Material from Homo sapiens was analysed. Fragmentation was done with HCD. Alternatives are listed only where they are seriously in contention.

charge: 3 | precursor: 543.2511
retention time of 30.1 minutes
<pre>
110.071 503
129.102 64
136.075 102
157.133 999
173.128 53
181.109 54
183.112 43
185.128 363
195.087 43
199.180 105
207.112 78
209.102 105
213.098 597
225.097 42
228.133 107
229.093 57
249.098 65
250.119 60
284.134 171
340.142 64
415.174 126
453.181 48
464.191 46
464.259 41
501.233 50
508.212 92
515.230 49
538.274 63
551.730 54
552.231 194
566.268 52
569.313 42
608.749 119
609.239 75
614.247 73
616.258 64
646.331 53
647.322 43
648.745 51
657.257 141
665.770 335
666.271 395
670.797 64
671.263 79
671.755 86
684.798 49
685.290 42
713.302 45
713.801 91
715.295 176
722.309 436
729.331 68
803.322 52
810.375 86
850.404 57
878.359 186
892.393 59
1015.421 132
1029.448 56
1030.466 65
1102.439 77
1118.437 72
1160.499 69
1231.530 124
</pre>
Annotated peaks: [(213.098, "y2+"), (284.134, "y3+"), (415.174, "y4+"), (552.231, "y5+"), (715.295, "y6+"), (878.359, "y7+"), (1015.421, "y8+"), (508.212, "y8++"), (1102.439, "y9+"), (551.730, "y9++"), (608.749, "y10++"), (665.770, "y11++"), (722.309, "y12++"), (185.128, "b2+"), (195.087, "y2-H2O+"), (657.257, "y11-NH3++"), (713.302, "y12-H2O++"), (713.801, "y12-NH3++"), (157.133, "a2+"), (181.109, "internal AH-CO"), (209.102, "internal AH"), (225.097, "internal SH"), (228.133, "internal LN"), (229.093, "internal NN"), (340.142, "internal HMA"), (453.181, "internal NNSH"), (464.191, "internal HYY"), (110.071, "immonium H"), (136.075, "immonium Y"), (666.271, "y11++ M+1")]
Leading candidate: ALLNNSHYYHMAHG
Estimated confidence: very high, 99%
Modifications: none | Formula: C72H102N22O20S | Cleavages seen: 11 of 13 | Protein: Dihydrolipoyl dehydrogenase, mitochondrial (DLD, P09622) | Observed mass: 1626.731 Da